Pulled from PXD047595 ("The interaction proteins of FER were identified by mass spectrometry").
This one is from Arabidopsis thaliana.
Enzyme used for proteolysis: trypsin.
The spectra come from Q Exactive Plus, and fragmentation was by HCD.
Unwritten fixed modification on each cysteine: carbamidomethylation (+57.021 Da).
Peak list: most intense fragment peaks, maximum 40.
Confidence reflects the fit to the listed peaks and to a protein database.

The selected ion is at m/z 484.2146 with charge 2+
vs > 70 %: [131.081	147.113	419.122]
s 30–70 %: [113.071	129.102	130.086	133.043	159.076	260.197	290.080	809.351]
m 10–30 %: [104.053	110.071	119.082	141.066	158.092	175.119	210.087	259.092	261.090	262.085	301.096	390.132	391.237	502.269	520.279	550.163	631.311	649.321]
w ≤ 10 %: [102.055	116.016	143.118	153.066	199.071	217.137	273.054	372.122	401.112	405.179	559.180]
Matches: {"GTCEEMIK": "low", "GTCEEMLK": "low"}
Leucine and isoleucine cannot be told apart here.
Measured neutral mass: 966.415 Da
Fragment assignments under the best match:
mz,ion
102.06,immonium E
104.05,immonium M
129.10,y1-H2O
130.09,y1-NH3
131.08,a2
133.04,immonium C(cam)
141.07,b2-H2O
147.11,y1
159.08,b2
259.09,internal EE
260.20,y2
261.09,internal EM
262.09,internal TC
290.08,internal CE
301.10,b3-H2O
372.12,internal EEM-H2O
390.13,internal EEM
391.24,y3
401.11,internal CEE-H2O
405.18,y6 2+
419.12,internal CEE
502.27,y4-H2O
520.28,y4
550.16,internal CEEM
559.18,b5-H2O
631.31,y5-H2O
649.32,y5
809.35,y6